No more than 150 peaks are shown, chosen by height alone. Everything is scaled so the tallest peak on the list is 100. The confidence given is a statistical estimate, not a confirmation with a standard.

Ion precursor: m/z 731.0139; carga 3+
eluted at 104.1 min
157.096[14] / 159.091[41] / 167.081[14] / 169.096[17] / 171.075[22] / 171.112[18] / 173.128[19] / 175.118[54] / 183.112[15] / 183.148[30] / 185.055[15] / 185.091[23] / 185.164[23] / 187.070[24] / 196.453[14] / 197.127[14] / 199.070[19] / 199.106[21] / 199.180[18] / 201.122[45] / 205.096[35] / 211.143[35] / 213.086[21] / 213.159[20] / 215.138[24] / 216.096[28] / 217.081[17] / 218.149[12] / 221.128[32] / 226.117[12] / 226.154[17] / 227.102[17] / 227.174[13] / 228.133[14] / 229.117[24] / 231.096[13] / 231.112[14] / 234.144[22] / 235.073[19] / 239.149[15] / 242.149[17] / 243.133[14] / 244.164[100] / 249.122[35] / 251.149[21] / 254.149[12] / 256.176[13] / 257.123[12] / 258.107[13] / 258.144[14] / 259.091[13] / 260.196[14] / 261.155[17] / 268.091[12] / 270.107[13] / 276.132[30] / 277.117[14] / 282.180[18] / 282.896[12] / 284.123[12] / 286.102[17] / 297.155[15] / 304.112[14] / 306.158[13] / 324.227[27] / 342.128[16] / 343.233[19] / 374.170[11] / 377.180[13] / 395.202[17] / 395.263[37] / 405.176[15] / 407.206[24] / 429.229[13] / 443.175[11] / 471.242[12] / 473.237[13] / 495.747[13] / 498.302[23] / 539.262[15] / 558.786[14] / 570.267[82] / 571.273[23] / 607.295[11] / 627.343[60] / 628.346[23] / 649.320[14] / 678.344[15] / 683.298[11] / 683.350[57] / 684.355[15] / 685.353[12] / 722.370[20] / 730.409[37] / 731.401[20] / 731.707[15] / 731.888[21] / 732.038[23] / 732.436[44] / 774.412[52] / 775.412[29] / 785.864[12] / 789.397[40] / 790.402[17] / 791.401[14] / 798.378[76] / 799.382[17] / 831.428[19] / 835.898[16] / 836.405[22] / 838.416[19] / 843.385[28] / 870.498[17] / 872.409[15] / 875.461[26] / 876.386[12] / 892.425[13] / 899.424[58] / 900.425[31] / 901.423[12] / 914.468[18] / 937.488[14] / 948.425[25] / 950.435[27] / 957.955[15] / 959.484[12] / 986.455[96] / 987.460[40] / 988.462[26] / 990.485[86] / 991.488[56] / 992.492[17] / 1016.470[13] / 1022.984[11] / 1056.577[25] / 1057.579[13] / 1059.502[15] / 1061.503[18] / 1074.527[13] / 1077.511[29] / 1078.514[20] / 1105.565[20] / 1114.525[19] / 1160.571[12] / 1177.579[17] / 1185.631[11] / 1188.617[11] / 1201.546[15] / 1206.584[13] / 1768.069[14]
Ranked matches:
  VRLEEFTDSQSTDIYTMR | 99%
Modified residues: none
Molecular formula: C93H147N25O34S
Error: -2.9 ppm
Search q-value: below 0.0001
Measured neutral mass: 2190.020 Da
Residues whose order the peaks leave open: V1-R2, L3-E4
Explained peaks: 175.118 [y1] | 306.158 [y2] | 407.206 [y3] | 570.267 [y4] | 683.350 [y5] | 798.378 [y6] | 899.424 [y7] | 986.455 [y8] | 1114.525 [y9] | 1201.546 [y10] | 256.176 [b2] | 498.302 [b4] | 627.343 [b5] | 774.412 [b6] | 875.461 [b7] | 990.485 [b8] | 495.747 [b8(2+)] | 1077.511 [b9] | 539.262 [b9(2+)] | 239.149 [b2-NH3] | 429.229 [b7-H2O(2+)] | 1059.502 [b9-H2O] | 286.102 [internal TDS-H2O] | 304.112 [internal TDS] | 571.273 [y4 13C] | 628.346 [b5 13C] | 684.355 [y5 13C] | 685.353 [y5 13C2] | 775.412 [b6 13C] | 799.382 [y6 13C] | 900.425 [y7 13C] | 901.423 [y7 13C2] | 987.460 [y8 13C] | 988.462 [y8 13C2] | 991.488 [b8 13C] | 992.492 [b8 13C2] | 1078.514 [b9 13C]

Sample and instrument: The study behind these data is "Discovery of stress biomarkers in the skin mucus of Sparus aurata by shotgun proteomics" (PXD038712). The sample comes from Sparus aurata. The sample: material: skin mucus; treatment: hypoxia. The enzyme used for digestion was trypsin. Acquisition was done on Q Exactive.